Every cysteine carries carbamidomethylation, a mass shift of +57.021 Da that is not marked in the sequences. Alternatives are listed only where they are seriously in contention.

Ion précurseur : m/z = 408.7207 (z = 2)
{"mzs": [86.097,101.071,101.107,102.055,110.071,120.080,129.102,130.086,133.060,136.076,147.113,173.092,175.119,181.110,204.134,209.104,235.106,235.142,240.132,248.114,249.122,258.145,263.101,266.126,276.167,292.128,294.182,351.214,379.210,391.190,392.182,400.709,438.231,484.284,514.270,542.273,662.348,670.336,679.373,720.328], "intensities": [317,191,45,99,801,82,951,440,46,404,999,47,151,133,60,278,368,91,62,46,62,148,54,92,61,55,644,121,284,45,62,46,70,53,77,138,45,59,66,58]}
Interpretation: HAGIYQK
Confidence: 0.99
Alternative assignments: -
Mods: none | Formula: C37H57N11O10 | Calculated mass: 815.4290 Da | Explained intensity: 73% | Bonds covered: 6 of 6 | Protein match: Angiotensin-converting enzyme (A0A8R2LUS0) | Protein's organism: Bombyx mori | Order taken from the database: none
Peak labels: 147.11 y1 | 129.10 y1-H2O | 110.07 Imm-H | 130.09 y1-NH3 | 136.08 Imm-Y | 86.10 Imm-L/I | 379.21 b4 | 209.10 b2 | 101.07 Imm-Q | 258.15 y2-NH3 | 542.27 b5 | 181.11 a2 | 351.21 a4 | 266.13 b3 | 438.23 y3 | 679.37 y6 | 276.17 y4²⁺ | 670.34 b6 | 292.13 YQ internal | 248.11 b3-H2O | 662.35 y6-NH3 | 101.11 Imm-K

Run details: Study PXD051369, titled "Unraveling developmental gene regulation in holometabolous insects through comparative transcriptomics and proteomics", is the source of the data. Species sampled: Bombyx mori. Sample conditions: material: whole animal; time: egg, freshly laid (white); stage: egg. The enzyme used for digestion was trypsin. Spectra were recorded on Orbitrap Exploris 480 using HCD fragmentation.